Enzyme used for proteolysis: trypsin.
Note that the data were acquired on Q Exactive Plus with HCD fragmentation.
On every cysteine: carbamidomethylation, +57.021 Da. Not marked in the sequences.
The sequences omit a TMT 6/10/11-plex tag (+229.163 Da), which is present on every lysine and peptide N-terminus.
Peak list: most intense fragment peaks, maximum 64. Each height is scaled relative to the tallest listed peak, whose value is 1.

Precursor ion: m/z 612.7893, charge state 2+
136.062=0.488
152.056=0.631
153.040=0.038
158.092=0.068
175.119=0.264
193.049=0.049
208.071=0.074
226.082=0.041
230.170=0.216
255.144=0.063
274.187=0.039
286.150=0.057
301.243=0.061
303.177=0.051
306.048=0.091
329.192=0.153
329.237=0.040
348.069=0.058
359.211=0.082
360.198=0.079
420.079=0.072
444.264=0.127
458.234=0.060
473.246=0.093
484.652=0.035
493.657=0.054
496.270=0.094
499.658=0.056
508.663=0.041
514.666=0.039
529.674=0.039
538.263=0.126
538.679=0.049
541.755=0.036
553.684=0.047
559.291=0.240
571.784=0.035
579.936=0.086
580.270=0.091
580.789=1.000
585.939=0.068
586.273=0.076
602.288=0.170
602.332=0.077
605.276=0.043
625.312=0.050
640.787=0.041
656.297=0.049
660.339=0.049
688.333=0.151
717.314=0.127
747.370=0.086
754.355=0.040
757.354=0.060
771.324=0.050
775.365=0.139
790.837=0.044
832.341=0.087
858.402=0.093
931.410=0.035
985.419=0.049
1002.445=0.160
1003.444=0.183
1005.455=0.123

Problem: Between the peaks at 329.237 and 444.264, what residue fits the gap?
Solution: The separation is 115.027, consistent with aspartate (D) at residue mass 115.027.

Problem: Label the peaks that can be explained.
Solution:
* 158.092 = y1-NH3
* 175.119 = y1
* 230.170 = whole tag
* 286.150 = y2-NH3
* 301.243 = a1
* 303.177 = y2
* 329.237 = b1
* 444.264 = b2
* 473.246 = y4-CH4SO
* 559.291 = b3
* 580.789 = parent-CH4SO++
* 602.288 = y5-CH4SO
* 660.339 = a4
* 688.333 = b4
* 717.314 = y6-CH4SO
* 747.370 = a5
* 757.354 = b5-H2O
* 775.365 = b5
* 832.341 = y7-CH4SO
* 858.402 = b6-CH4SO

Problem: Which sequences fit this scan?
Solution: {"VDDESM[Oxidation]QR": 0.99}

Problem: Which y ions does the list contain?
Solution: y1 and y2.

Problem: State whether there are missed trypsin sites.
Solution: Zero missed sites.

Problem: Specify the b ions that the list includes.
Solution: b1, b2, b3, b4 and b5.

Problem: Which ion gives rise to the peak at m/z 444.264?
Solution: Identity of m/z 444.264: b2 - the first 2 residues (VD), charge 1+.